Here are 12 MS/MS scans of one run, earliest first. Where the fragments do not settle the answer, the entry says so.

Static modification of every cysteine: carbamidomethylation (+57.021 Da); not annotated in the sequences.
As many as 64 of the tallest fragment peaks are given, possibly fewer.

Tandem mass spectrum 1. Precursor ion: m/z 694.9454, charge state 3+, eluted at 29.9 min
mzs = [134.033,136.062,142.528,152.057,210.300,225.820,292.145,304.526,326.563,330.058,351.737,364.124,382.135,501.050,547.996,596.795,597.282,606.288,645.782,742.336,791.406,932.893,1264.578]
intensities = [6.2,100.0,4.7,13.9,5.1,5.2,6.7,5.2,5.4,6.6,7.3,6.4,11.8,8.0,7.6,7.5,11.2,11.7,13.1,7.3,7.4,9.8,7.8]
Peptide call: MSGGS[Phospho]TMSSGGGNTNNSNSKK
P(correct): 15%
Other possibilities: MS[Phospho]GGSTMSSGGGNTNNSNSKK (prob. 10%); MSGGSTMS[Phospho]SGGGNTNNSNSKK (prob. 10%); MSGGST[Phospho]MSSGGGNTNNSNSKK (prob. 10%)
Explained peaks, taking the likeliest candidate: {"y7": 791.406, "y19^2+": 932.893, "y13": 1264.578}

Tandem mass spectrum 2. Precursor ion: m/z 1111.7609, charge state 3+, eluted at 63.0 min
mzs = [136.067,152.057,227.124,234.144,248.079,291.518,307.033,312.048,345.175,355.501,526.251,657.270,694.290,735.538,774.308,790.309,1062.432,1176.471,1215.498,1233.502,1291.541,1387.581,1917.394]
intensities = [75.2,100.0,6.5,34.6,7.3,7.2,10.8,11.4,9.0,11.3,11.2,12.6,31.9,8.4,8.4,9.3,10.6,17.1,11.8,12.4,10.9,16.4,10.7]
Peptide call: GYNHGQGSYSYSNSYNS[Phospho]PGGGGGSDYNYESK
P(correct): 20%
Other possibilities: GYNHGQGS[Phospho]YSYSNSYNSPGGGGGSDYNYESK (prob. 10%); GYNHGQGSYS[Phospho]YSNSYNSPGGGGGSDYNYESK (prob. 10%); GYNHGQGSYSYSNS[Phospho]YNSPGGGGGSDYNYESK (prob. 5%)
Explained peaks, taking the likeliest candidate: {"y2": 234.144, "y3-H2O": 345.175, "y4": 526.251, "b6": 657.270, "y14^2+": 694.290, "y9": 1062.432, "y11": 1176.471, "y12-H2O": 1215.498, "y12": 1233.502, "y14": 1387.581}

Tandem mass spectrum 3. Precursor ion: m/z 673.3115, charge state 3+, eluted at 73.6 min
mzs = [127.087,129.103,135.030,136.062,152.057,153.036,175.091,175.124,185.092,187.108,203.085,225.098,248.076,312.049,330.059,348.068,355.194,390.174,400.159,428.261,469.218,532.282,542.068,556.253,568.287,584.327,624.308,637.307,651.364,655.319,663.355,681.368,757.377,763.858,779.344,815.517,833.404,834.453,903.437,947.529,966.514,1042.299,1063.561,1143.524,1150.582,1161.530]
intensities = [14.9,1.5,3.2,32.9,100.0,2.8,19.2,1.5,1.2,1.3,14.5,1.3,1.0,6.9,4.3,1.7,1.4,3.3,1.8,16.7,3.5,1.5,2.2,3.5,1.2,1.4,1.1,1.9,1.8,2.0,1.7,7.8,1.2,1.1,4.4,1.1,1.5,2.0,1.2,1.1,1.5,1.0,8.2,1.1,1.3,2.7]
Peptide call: AMVSPFHSPPSTPSS[Phospho]PGVR
P(correct): 75%
Other possibilities: AMVSPFHSPPSTPS[Phospho]SPGVR (prob. 15%)
Explained peaks, taking the likeliest candidate: {"a2": 175.091, "b2": 203.085, "y7^2+": 390.174, "y4": 428.261, "internal-SPFH": 469.218, "y11-H3PO4^2+": 532.282, "y7-H3PO4": 681.368, "y7": 779.344, "y11-H3PO4": 1063.561, "y11-H2O": 1143.524, "y12-H3PO4": 1150.582, "y11": 1161.530}

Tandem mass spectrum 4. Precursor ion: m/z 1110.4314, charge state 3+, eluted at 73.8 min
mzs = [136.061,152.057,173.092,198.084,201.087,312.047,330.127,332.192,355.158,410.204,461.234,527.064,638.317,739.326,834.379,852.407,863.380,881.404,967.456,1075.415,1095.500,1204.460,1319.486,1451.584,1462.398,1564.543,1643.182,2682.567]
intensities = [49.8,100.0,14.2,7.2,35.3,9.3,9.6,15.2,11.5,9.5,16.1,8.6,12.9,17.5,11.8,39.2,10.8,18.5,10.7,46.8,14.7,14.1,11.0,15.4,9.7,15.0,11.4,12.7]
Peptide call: AEEPPSQLDQDTQVQDMDEGS[Phospho]DDEEEGQK
P(correct): 90%
Other possibilities: n/a
PTMs: phosphorylation on S21
Calculated monoisotopic mass: 3328.2722 Da
Error: +0.0 ppm
Explained peaks: {"a2": 173.092, "b2": 201.087, "b3": 330.127, "y3": 332.192, "internal-PPSQ": 410.204, "y4": 461.234, "internal-PPSQLD": 638.317, "b7": 739.326, "b8": 852.407, "y10-H3PO4": 1075.415, "b10": 1095.500, "y11-H3PO4": 1204.460, "y12-H3PO4": 1319.486, "y26-H3PO4^2+": 1451.584}

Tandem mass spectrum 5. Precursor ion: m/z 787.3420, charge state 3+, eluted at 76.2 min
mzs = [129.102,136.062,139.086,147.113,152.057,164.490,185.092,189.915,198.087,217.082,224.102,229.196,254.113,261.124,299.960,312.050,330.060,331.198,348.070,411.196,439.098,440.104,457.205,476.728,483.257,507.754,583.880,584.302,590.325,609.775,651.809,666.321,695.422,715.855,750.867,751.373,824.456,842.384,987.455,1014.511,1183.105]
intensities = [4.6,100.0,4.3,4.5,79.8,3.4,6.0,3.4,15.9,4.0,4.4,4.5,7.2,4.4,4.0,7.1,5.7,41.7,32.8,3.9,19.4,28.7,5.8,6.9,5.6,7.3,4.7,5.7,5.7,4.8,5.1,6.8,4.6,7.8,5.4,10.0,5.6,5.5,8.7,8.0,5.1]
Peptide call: SPSTTYLHT[Phospho]PT[Phospho]PSEDAAIPSK
P(correct): 15%
Other possibilities: SPS[Phospho]TTYLHTPT[Phospho]PSEDAAIPSK (prob. 5%); SPS[Phospho]TTYLHT[Phospho]PTPSEDAAIPSK (prob. 5%)
Explained peaks, taking the likeliest candidate: {"y1-H2O": 129.102, "y1": 147.113, "b2": 185.092, "b3-H2O": 254.113, "y3": 331.198, "y10^2+": 507.754, "y10": 1014.511}

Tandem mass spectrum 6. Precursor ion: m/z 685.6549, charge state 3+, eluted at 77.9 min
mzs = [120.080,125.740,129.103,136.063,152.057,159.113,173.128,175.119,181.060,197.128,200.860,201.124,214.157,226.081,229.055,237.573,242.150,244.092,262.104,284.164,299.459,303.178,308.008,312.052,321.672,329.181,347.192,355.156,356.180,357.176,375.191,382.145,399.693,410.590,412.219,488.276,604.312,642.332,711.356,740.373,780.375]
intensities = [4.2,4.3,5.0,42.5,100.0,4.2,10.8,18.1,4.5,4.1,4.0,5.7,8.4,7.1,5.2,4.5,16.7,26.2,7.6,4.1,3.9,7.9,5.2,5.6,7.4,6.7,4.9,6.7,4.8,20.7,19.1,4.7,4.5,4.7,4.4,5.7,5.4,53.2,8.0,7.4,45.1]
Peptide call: SSSLIQLTSQNSS[Phospho]PNQQR
P(correct): 85%
Other possibilities: n/a
PTMs: phosphorylation on S13
Calculated monoisotopic mass: 2053.9430 Da
Error: -0.1 ppm
Explained peaks: {"y1": 175.119, "b3-H2O": 244.092, "b3": 262.104, "y2": 303.178, "y5^2+": 321.672, "a4": 347.192, "y6-H3PO4^2+": 356.180, "b4-H2O": 357.176, "b4": 375.191, "y7-H3PO4^2+": 399.693, "b5": 488.276, "y5": 642.332, "y6-H3PO4": 711.356}

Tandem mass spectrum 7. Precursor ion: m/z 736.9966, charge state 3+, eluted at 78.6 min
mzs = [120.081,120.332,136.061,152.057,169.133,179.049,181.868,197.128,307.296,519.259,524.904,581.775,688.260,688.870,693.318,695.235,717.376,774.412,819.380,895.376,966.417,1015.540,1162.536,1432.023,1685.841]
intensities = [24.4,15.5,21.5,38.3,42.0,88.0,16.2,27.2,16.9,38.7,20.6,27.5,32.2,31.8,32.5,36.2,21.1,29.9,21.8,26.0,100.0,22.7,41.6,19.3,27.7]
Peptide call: AASS[Phospho]PSNPAALPVASDSSPMGSK
P(correct): 60%
Other possibilities: AASSPS[Phospho]NPAALPVASDSSPMGSK (prob. 15%); AAS[Phospho]SPSNPAALPVASDSSPMGSK (prob. 15%)
Explained peaks, taking the likeliest candidate: {"y5": 519.259, "y12^2+": 581.775, "y7": 693.318, "b7": 695.235, "y9": 895.376, "y10": 966.417, "y12": 1162.536}

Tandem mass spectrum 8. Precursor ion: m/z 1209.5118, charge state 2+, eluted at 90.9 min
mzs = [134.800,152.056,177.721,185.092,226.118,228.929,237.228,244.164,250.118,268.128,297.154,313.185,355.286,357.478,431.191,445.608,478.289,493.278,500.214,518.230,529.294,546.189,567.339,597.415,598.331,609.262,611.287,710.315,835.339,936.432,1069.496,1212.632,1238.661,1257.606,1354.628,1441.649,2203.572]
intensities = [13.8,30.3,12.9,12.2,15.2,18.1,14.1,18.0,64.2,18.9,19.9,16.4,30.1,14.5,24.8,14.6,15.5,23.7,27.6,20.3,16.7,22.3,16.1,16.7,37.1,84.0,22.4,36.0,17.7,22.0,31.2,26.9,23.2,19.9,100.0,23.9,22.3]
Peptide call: YSPTS[Phospho]PTYSPTSPVYTPTS[Phospho]PK
P(correct): 50%
Other possibilities: YS[Phospho]PTSPTYSPTSPVYTPTS[Phospho]PK (prob. 15%); YSPT[Phospho]SPTYSPTSPVYTPTS[Phospho]PK (prob. 5%)
Explained peaks, taking the likeliest candidate: {"y2": 244.164, "y3-H3PO4": 313.185, "b4-H2O": 431.191, "b5-H3PO4": 518.230, "y5": 609.262, "y6": 710.315, "y17-H3PO4^2+": 936.432, "y9": 1069.496, "y12": 1354.628, "y13": 1441.649}

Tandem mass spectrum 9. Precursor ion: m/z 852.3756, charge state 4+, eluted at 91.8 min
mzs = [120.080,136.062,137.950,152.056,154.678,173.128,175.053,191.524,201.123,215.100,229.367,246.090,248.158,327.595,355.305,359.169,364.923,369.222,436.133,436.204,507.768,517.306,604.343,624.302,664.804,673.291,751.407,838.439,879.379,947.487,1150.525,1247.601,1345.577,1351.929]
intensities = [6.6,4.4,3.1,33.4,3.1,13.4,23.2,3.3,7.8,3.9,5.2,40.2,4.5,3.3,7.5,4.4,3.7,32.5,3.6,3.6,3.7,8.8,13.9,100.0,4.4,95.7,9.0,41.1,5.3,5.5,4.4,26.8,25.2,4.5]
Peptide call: SLTDPS[Phospho]QESHTEAISDAETSSSDISFSGIATR
P(correct): 10%
Other possibilities: SLTDPSQES[Phospho]HTEAISDAETSSSDISFSGIATR (prob. 5%); SLTDPSQESHTEAISDAETSSS[Phospho]DISFSGIATR (prob. 5%); SLT[Phospho]DPSQESHTEAISDAETSSSDISFSGIATR (prob. 5%)
Explained peaks, taking the likeliest candidate: {"immonium F": 120.080, "a2": 173.128, "b2": 201.123, "y5": 517.306, "y6": 604.343, "y7": 751.407, "y8": 838.439}

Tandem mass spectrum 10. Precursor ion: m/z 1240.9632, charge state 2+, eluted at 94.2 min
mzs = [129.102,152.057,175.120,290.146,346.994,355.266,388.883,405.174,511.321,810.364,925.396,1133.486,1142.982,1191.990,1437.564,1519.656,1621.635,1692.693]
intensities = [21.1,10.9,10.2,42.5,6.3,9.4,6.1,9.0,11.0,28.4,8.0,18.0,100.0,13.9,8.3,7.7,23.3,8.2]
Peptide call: KNTFTAWS[Phospho]DEES[Phospho]DYEIDDR
P(correct): 30%
Other possibilities: KNT[Phospho]FTAWSDEES[Phospho]DYEIDDR (prob. 15%); KNTFT[Phospho]AWSDEES[Phospho]DYEIDDR (prob. 15%); KNTFT[Phospho]AWS[Phospho]DEESDYEIDDR (prob. 10%)
Explained peaks, taking the likeliest candidate: {"y1": 175.120, "y2": 290.146, "y3": 405.174, "y6": 810.364, "y7": 925.396, "parent-H3PO4^2+": 1191.990}

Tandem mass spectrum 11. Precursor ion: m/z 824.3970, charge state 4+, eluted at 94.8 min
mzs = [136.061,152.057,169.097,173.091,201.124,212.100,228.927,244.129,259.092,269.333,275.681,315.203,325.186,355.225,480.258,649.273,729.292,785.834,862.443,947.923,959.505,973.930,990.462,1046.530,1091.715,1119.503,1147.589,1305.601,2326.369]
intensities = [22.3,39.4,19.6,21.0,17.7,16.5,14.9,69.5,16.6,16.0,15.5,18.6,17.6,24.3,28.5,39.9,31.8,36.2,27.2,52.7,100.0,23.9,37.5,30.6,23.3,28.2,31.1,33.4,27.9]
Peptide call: RNSPMAQT[Phospho]PPCHLPNIPGVTSPGTLIEDSK
P(correct): 45%
Other possibilities: RNS[Phospho]PMAQTPPCHLPNIPGVTSPGTLIEDSK (prob. 15%)
Explained peaks, taking the likeliest candidate: {"internal-LPN": 325.186, "y9^2+": 480.258, "b12^2+": 729.292, "b13^2+": 785.834, "y8": 862.443, "b16^2+": 947.923, "y9": 959.505, "y10": 1046.530, "y11": 1147.589}

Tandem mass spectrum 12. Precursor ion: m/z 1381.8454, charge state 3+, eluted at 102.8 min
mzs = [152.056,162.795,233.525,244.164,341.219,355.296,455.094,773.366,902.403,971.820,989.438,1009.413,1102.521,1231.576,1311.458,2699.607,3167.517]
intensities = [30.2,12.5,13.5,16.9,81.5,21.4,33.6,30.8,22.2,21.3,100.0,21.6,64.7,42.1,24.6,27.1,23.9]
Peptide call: GEGTHS[Phospho]EEEGFAMDEEDS[Phospho]DGELNTWELSEGTNCPPK
P(correct): 30%
Other possibilities: GEGT[Phospho]HSEEEGFAMDEEDS[Phospho]DGELNTWELSEGTNCPPK (prob. 15%); GEGTHS[Phospho]EEEGFAMDEEDSDGELNT[Phospho]WELSEGTNCPPK (prob. 5%)
Explained peaks, taking the likeliest candidate: {"y2": 244.164, "y3": 341.219, "y7": 773.366, "y8": 902.403, "y9": 989.438, "y10": 1102.521, "y11": 1231.576, "b12": 1311.458}

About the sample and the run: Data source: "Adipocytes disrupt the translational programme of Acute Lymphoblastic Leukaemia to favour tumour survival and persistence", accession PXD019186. Taxonomy: Homo sapiens. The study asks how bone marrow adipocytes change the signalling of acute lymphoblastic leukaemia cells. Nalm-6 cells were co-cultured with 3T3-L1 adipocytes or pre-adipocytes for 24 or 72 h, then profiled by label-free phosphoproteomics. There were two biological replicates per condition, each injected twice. Sample details: strain: Nalm-6; material: leukaemia cells isolated from co-culture; health: acute lymphoblastic leukaemia; medium: RPMI 1640 with 10% FBS; extract: phosphopeptides (TiO2 enrichment). Proteins were digested with trypsin. Instrument for these spectra: Q Exactive.